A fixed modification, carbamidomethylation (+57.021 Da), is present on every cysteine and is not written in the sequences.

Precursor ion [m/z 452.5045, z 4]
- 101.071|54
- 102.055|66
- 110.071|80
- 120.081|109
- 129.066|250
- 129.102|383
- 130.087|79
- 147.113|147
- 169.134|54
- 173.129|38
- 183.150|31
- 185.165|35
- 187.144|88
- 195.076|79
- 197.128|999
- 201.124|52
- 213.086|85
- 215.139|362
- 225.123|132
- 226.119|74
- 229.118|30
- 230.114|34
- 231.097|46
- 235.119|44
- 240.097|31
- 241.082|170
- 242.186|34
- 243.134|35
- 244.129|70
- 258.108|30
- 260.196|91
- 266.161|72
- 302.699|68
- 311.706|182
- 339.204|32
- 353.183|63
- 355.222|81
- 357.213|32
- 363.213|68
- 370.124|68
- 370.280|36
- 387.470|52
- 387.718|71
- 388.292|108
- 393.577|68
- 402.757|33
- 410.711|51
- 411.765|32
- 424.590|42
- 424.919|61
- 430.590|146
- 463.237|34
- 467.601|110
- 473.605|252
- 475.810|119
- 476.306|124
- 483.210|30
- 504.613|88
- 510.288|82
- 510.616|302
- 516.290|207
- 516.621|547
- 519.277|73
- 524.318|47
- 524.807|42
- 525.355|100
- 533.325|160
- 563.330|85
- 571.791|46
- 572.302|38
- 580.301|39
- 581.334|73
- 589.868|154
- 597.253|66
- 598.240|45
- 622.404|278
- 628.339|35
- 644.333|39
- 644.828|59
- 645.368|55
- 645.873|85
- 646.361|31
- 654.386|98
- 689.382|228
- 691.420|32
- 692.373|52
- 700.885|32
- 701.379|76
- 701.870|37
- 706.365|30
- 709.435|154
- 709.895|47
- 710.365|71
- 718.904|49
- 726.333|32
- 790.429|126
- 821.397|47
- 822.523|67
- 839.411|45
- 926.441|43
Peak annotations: 147.113 [y1]; 260.196 [y2]; 388.292 [y3]; 525.355 [y4]; 622.404 [y5]; 311.706 [y5++]; 709.435 [y6]; 355.222 [y6++]; 822.523 [y7]; 411.765 [y7++]; 475.810 [y8++]; 533.325 [y9++]; 589.868 [y10++]; 393.577 [y10+++]; 654.386 [y11++]; 718.904 [y12++]; 243.134 [b2]; 710.365 [b12++]; 129.102 [y1-H2O]; 130.087 [y1-NH3]; 242.186 [y2-H2O]; 370.280 [y3-H2O]; 691.420 [y6-H2O]; 402.757 [y7-H2O++]; 524.318 [y9-H2O++]; 524.807 [y9-NH3++]; 645.873 [y11-NH3++]; 709.895 [y12-H2O++]; 225.123 [b2-H2O]; 353.183 [b3-H2O]; 483.210 [b4-NH3]; 102.055 [a1]; 215.139 [a2]; 357.213 [internal LDK]; 363.213 [internal PHK]; 101.071 [imm(Q)]; 110.071 [imm(H)]
Candidate sequences: {"EIQEELDKLSPHKIK": "99%"}
Formula: C80H135N21O26; Explained intensity: 37%; Backbone bonds with an ion: 13 of 14; Precursor neutral mass: 1805.989 Da

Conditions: The sample: run type: standard. Which fragmentation method? HCD. Source: synthetic peptides.